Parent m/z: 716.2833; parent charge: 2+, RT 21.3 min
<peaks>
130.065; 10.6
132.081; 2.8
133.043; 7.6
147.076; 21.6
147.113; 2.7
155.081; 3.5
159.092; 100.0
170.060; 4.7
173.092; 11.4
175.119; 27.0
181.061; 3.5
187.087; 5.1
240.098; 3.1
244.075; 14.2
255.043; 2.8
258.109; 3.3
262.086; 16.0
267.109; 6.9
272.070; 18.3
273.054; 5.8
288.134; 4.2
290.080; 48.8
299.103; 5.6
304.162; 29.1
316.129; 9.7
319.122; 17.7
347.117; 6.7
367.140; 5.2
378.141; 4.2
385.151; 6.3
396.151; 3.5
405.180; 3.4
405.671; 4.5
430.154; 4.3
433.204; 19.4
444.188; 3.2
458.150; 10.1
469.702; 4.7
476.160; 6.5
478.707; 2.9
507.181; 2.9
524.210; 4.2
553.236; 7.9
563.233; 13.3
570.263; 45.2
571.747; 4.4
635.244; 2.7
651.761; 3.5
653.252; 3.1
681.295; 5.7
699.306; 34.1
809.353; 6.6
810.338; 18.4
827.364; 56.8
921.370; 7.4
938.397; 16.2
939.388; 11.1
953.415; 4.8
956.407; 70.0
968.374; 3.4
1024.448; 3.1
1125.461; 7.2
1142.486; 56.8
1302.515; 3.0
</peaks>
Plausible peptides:
  EC[Carbamidomethyl]WEQEHEER	99%
Modified residues: carbamidomethylation on C2 | Error: -0.0 ppm | Backbone bonds with an ion: 9 of 9 | Protein's organism: Homo sapiens | Measured neutral mass: 1430.552 Da | Stretches of unproven order: none
Fragment annotation: {"159.092": "imm. W", "956.407": "y7", "1142.486": "y8", "827.364": "y6", "290.080": "b2", "570.263": "y4", "699.306": "y5", "304.162": "y2", "175.119": "y1", "433.204": "y3", "810.338": "y6-NH3", "272.070": "b2-H2O", "319.122": "int. C[Carbamidomethyl]W-CO", "938.397": "y7-H2O", "262.086": "a2", "563.233": "y8-NH3++", "939.388": "y7-NH3", "458.150": "b3-H2O", "316.129": "int. WE", "553.236": "y4-NH3", "133.043": "imm. C(cam)", "1125.461": "y8-NH3", "267.109": "int. EH", "347.117": "int. C[Carbamidomethyl]W", "809.353": "y6-H2O", "476.160": "b3", "681.295": "y5-H2O", "469.702": "y7-H2O++", "405.671": "y6-NH3++", "571.747": "y8++", "378.141": "int. EHE-H2O", "288.134": "int. WE-CO", "524.210": "int. EQEH", "396.151": "int. EHE", "651.761": "y9++", "405.180": "y6-H2O++", "258.109": "int. EQ", "444.188": "int. WEQ", "240.098": "int. EQ-H2O", "1302.515": "y9", "478.707": "y7++"}

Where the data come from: The sample comes from Homo sapiens. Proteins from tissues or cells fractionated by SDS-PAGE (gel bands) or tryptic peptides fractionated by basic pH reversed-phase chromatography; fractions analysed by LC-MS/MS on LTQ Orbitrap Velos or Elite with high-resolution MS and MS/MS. Sample conditions: clinical group: histologically normal; time: fetal; material: heart; extract: SDS-PAGE gel protein fractionation; method: gel fractionation, LTQ Orbitrap Velos; fraction: 21. Peptides were generated by digestion with trypsin. Note that fragmentation was by HCD.